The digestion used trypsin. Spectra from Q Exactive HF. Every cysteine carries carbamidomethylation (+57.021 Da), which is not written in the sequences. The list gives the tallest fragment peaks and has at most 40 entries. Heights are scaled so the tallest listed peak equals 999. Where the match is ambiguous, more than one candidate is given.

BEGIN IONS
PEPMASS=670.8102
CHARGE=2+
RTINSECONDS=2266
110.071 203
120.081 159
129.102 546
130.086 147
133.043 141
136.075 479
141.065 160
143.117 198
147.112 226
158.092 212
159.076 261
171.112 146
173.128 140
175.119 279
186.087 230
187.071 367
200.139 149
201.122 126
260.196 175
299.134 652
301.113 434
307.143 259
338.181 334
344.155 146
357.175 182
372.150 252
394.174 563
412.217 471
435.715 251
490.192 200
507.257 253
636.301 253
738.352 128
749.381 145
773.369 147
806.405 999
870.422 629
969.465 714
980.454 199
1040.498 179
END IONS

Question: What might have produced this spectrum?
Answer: GENAYGLEISCK
Probability correct: 99%
Lower-ranked matches: none

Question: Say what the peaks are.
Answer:
806.405	y_7
969.465	y_8
394.174	y_3
129.102	y_1-H2O
136.075	imm. Y
301.113	b_3
187.071	b_2
159.076	a_2
307.143	y_2
507.257	y_4
636.301	y_5
372.150	b_4
186.087	NA internal
147.112	y_1
158.092	NA-CO internal
490.192	EISC internal
143.117	GL-CO internal
1040.498	y_9
130.086	y_1-NH3
344.155	a_4
171.112	GL internal
749.381	y_6
133.043	imm. C(cam)
173.128	IS-CO internal
201.122	IS internal

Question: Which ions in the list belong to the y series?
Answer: y1, y2, y3, y4, y5, y6, y7, y8 and y9.

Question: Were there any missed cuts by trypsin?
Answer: No missed sites.